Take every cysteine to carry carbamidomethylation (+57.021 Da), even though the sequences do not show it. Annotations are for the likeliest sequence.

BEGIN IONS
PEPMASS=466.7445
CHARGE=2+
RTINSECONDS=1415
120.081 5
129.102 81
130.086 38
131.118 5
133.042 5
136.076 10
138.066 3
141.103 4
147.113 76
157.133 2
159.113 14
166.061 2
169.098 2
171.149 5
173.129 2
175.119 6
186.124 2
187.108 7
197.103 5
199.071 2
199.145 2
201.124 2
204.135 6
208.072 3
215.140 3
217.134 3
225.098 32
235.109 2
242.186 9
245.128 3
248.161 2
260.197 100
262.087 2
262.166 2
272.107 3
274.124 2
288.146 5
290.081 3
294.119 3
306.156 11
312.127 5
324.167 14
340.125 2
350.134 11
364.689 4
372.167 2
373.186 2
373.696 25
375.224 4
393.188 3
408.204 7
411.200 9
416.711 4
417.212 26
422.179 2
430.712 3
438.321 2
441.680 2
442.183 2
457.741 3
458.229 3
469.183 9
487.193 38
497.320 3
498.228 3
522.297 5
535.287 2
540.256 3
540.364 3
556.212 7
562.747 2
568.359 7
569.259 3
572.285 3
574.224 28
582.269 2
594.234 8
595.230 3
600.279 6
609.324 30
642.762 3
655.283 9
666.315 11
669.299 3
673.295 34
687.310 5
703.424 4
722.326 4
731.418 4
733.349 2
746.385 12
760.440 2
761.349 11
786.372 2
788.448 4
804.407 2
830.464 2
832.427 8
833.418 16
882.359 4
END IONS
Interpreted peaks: 120.081 [imm. F], 129.102 [y1-H2O], 130.086 [y1-NH3], 147.113 [y1], 159.113 [a2], 169.098 [b2-H2O], 187.108 [b2], 197.103 [int(SH-CO)], 225.098 [int(SH)], 235.109 [int(SF)], 242.186 [y2-H2O], 260.197 [y2], 306.156 [b3-H2O], 324.167 [b3], 350.134 [int(SFD)], 364.689 [y6-H2O 2+], 372.167 [int(HSF)], 373.696 [y6 2+], 375.224 [y3], 393.188 [b4-H2O], 408.204 [y7-H2O 2+], 411.200 [b4], 417.212 [y7 2+], 457.741 [precursor-H2O 2+], 458.229 [precursor-NH3 2+], 487.193 [int(HSFD)], 522.297 [y4], 540.256 [b5-H2O], 609.324 [y5], 655.283 [b6-H2O], 673.295 [b6], 746.385 [y6], 786.372 [b7], 833.418 [y7]
Sequence: VSHSFDIK
Confidence: 0.99
Formula: C42H65N11O13
Monoisotopic mass: 931.4763 Da
Bond coverage: 7 of 7
Protein match: Alpha-2-macroglobulin (LOC127362918, A0A8P4G962)
Position in protein: 212-219
Likely also present: LCELCKGDCSR (3+, m/z 466.54): 175.119 [y1], 274.124 [b2], 422.179 [y3], 594.234 [y5], 722.326 [y6], 882.359 [y7]

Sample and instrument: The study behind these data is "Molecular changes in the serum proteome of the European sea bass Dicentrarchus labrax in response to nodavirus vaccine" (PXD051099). This one is from Dicentrarchus labrax. Experimental condition: material: blood serum. Proteolysis was carried out with trypsin. Data acquired on Orbitrap Exploris 480.